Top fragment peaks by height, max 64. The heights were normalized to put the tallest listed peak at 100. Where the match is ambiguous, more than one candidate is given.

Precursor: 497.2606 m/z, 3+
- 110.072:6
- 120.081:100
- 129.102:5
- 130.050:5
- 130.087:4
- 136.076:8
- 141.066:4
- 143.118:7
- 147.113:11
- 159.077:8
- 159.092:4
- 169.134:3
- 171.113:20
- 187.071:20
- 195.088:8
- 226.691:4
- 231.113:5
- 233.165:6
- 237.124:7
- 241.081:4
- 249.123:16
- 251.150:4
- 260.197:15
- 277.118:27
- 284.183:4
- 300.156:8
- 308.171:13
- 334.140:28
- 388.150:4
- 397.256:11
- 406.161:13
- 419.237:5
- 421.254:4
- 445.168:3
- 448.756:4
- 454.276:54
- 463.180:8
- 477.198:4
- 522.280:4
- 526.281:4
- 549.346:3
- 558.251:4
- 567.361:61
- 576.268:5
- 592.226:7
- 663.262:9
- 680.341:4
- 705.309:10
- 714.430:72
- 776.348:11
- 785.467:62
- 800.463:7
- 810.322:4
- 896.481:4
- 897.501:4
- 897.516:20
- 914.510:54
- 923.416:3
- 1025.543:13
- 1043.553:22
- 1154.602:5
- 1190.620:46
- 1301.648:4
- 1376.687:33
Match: LGQYDQALKYYK
Conf.: strong
PTMs: none
Elemental formula: C70H104N16O20
Calculated monoisotopic mass: 1488.7613 Da
Backbone bonds with an ion: 6 of 11
Protein: Tetratricopeptide repeat protein 24 (TTC24, A2A3L6)
Residues: 366-377
Organism: Homo sapiens
Measured neutral mass: 1488.760 Da
Stretches of unproven order: Q3-Q6, L8-K9
Interpreted peaks:
y1 +K: 147.11
y3^2 +YY: 237.12
y5 +LK: 714.43
y6 +A: 785.47
y11: 1376.69
b2 +LG: 171.11
b6: 705.31
b7 +A: 776.35
y1-H2O: 129.10
y1-NH3: 130.09
y7-NH3: 896.48
y7-NH3^2: 448.76
y10-H2O: 1301.65
y11-NH3^2: 680.34
a2: 143.12
Imm-Y: 136.08

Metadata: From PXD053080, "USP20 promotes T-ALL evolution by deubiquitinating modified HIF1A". Sample organism: Homo sapiens. Sample conditions: material: cell lysate immunoprecipitate; genotype: USP20-Flag overexpression; treatment: anti-Flag (USP20-Flag) pull-down. The digesting enzyme was trypsin. Source instrument: Orbitrap Exploris 480. Peaks come from MaxQuant's processed lists, in which most multiply charged fragments are given as 1+.